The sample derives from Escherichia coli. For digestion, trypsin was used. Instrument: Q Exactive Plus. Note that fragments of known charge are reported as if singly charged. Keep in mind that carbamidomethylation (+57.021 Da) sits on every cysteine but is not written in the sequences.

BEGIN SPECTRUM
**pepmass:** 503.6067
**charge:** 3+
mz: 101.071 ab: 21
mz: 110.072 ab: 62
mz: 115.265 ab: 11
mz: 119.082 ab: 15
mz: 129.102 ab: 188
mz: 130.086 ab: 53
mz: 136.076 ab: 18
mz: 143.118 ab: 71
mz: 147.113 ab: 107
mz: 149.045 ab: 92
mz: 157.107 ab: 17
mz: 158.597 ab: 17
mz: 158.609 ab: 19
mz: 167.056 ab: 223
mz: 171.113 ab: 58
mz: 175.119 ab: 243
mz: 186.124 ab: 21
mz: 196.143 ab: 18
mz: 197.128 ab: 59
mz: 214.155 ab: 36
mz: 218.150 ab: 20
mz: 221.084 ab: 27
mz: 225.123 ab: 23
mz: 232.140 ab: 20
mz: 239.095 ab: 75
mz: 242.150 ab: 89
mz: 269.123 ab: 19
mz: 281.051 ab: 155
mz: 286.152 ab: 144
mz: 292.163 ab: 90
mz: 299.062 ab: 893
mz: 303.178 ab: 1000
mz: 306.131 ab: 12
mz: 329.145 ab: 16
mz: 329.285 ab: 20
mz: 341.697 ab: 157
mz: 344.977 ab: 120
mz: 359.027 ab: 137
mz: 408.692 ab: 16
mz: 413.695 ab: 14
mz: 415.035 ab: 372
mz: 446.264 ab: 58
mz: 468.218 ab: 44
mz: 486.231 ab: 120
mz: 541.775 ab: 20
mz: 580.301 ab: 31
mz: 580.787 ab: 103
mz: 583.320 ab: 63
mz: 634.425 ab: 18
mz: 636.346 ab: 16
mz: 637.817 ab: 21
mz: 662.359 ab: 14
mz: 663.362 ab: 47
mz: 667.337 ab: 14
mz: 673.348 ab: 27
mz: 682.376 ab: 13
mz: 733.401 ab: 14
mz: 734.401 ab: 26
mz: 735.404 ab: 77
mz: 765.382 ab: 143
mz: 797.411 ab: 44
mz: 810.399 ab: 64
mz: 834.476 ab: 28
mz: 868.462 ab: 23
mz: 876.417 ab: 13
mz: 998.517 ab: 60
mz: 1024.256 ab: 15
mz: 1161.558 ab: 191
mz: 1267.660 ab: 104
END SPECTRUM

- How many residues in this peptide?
  14 residues.

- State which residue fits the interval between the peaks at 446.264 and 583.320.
  With a residue mass of 137.059, histidine (H) matches the gap of 137.056.

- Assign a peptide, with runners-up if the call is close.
  QLGKDVADVHDIAK (99%)

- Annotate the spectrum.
  1161.56: b(11)-NH3
129.10: y(1)-H2O
341.70: y(6)++
147.11: y(1)
1267.66: y(12)
580.79: b(11)-H2O++
292.16: y(5)++
242.15: b(2)
810.40: b(8)-NH3
583.32: y(5)
110.07: imm H
446.26: y(4)
130.09: y(1)-NH3
797.41: y(7)
214.16: a(2)
673.35: b(13)-NH3++
225.12: b(2)-NH3
868.46: y(8)
101.07: a(1)
637.82: b(12)-NH3++
218.15: y(2)
541.78: y(10)++

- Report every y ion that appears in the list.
  y1, y2, y4, y5, y6, y7, y8, y10 and y12.

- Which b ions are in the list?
  b2.

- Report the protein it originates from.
  Flavodoxin 1 (fldA, P61951), residues 25 to 38.